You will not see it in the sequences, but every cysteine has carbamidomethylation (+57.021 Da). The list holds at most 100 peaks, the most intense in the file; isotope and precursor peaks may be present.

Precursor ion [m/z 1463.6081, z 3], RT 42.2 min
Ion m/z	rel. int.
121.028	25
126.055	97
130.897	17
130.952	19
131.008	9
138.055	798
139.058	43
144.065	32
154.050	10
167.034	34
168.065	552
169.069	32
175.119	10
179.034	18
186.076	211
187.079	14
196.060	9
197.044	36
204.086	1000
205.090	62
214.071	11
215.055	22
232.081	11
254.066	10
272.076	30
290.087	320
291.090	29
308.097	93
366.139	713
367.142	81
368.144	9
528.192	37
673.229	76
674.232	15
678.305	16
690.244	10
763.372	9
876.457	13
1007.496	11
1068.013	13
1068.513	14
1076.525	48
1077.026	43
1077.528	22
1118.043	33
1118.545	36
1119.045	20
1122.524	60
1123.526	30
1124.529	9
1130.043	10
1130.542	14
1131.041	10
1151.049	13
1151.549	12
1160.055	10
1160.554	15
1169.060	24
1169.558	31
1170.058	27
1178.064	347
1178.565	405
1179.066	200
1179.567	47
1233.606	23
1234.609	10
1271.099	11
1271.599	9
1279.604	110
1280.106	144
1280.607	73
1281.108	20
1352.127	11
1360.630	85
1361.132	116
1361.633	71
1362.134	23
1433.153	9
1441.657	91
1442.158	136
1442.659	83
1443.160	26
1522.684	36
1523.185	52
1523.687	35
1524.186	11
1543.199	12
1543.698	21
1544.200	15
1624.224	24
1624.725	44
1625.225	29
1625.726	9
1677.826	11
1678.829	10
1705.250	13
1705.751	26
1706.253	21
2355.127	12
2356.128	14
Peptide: YKGTAGNALMDGASQLVGEN[Glycan:HexNAc4Hex5NeuGc2]R, 90%
Mods: an N-glycan of composition HexNAc4Hex5NeuGc2 on N20
Chemical formula: C173H282N34O95S
Monoisotopic mass: 4387.8001 Da
Precursor error: +0.5 ppm
Explained intensity: 86%
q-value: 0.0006
Protein match: Fibrinogen beta chain (Fgb, Q8K0E8)
Neutral mass: 4387.802 Da
Fragment assignments: 204.086 -> HexNAc oxonium | 138.055 -> HexNAc fragment oxonium | 366.139 -> HexHexNAc oxonium | 168.065 -> HexNAc-2H2O oxonium | 1178.565 -> Y1++ isotope | 1178.064 -> Y1++ | 290.087 -> NeuGc-H2O oxonium | 186.076 -> HexNAc-H2O oxonium | 1179.066 -> Y1++ 2nd isotope | 1280.106 -> Y2++ isotope | 1442.158 -> Y4++ isotope | 1361.132 -> Y3++ isotope | 1279.604 -> Y2++ | 308.097 -> NeuGc oxonium | 1441.657 -> Y4++ | 1360.630 -> Y3++ | 1442.659 -> Y4++ 2nd isotope | 367.142 -> HexHexNAc oxonium isotope | 1280.607 -> Y2++ 2nd isotope | 1361.633 -> Y3++ 2nd isotope | 205.090 -> HexNAc oxonium isotope | 1122.524 -> b11 | 1523.185 -> Y5++ isotope | 1076.525 -> Y0++ | 1179.567 -> Y1++ 3rd isotope | 1077.026 -> Y0++ isotope | 139.058 -> HexNAc fragment oxonium isotope | 528.192 -> Hex2HexNAc oxonium | 1522.684 -> Y5++ | 1523.687 -> Y5++ 2nd isotope | 144.065 -> HexNAc fragment oxonium | 169.069 -> HexNAc-2H2O oxonium isotope | 1123.526 -> b11 isotope | 291.090 -> NeuGc-H2O oxonium isotope | 1443.160 -> Y4++ 3rd isotope | 1362.134 -> Y3++ 3rd isotope | 1077.528 -> Y0++ 2nd isotope | 1281.108 -> Y2++ 3rd isotope | 2356.128 -> Y1 isotope | 187.079 -> HexNAc-H2O oxonium isotope | 876.457 -> b9 | 2355.127 -> Y1 | 1524.186 -> Y5++ 3rd isotope | 1007.496 -> b10 | 1677.826 -> b17 | 1678.829 -> b17 isotope | 368.144 -> HexHexNAc oxonium 2nd isotope | 1124.529 -> b11 2nd isotope

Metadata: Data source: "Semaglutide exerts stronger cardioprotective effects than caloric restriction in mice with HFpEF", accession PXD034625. The sample is from Mus musculus. Recorded for this sample: material: blood plasma. For digestion, trypsin was used. Fragmentation = HCD.